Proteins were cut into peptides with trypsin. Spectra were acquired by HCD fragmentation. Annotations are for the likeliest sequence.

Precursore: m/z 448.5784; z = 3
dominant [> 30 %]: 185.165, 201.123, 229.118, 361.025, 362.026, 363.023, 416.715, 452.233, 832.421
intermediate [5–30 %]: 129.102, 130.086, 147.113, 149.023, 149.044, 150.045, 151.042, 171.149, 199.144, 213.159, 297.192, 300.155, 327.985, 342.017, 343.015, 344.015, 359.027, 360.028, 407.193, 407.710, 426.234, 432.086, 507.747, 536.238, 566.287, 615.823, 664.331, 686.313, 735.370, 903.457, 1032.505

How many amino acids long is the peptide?
12 amino acid residues.

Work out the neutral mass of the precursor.
1342.713 Da, calculated as (m/z − 1.00728) × 3.

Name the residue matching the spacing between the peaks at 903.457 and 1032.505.
Here the gap is 129.048, a match for glutamate (E) with its residue mass of 129.043.

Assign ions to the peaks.
m/z 185.165: a2+
m/z 229.118: int(VE)
m/z 416.715: y7++
m/z 832.421: y7+
m/z 452.233: y8++
m/z 201.123: int(VE-CO)
m/z 213.159: b2+
m/z 903.457: y8+
m/z 171.149: int(VV-CO)
m/z 566.287: y10++
m/z 300.155: int(VEA)
m/z 129.102: y1-H2O+
m/z 199.144: int(VV)
m/z 686.313: int(PAKEME)
m/z 147.113: y1+
m/z 735.370: y6+
m/z 664.331: y5+
m/z 1032.505: y9+
m/z 615.823: y11++
m/z 507.747: y9-H2O++
m/z 407.193: y3+
m/z 407.710: y7-H2O++
m/z 130.086: y1-NH3+
m/z 536.238: y4+
m/z 297.192: int(PAK)
m/z 426.234: int(PAKE)

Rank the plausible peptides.
IVVEAPAKEMEK (confidence 0.99)

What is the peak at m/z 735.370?
The peak at m/z 735.370 is assigned to y6+, which represents the last 6 residues (AKEMEK), charge 1+.